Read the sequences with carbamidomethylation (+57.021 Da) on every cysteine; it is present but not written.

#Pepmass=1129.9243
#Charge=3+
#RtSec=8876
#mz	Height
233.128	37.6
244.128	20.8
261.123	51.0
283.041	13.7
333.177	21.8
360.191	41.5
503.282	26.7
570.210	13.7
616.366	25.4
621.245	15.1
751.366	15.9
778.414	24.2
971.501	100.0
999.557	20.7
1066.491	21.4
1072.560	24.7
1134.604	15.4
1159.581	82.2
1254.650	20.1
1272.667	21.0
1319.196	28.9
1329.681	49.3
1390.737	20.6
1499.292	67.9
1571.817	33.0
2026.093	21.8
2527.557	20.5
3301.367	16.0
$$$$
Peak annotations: 233.128 is int(YP-CO) | 244.128 is int(DK) | 261.123 is int(YP) | 333.177 is y3 | 360.191 is int(PYV) | 503.282 is y5 | 616.366 is y6 | 751.366 is b6 | 971.501 is y9 | 1072.560 is y10 | 1159.581 is y11 | 1254.650 is y12-H2O | 1272.667 is y12 | 1319.196 is y24++ | 1329.681 is y13 | 1390.737 is b11 | 1571.817 is y15
Sequences that fit:
1) DIYPYVIQELRPTLDELGISTPEELGIDKA - fairly high
Modified residues: none
Elemental formula: C153H243N35O51
Mass error: +0.4 ppm
Bonds covered: 11 of 29
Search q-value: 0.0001
Neutral mass: 3386.751 Da
Residues whose order the peaks leave open: D1-V6, I7-R11, P12-D15, E16-L17, P22-E24, G26-I27, D28-A30

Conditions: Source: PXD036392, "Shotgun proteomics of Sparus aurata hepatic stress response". The origin of the sample is Sparus aurata. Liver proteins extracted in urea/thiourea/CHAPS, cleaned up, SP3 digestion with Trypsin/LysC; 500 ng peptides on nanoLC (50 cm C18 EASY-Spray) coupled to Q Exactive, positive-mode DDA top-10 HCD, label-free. Conditions of this sample: material: liver; trial: overcrowding; time: 54 days. Digestion was done with trypsin. The instrument was Q Exactive.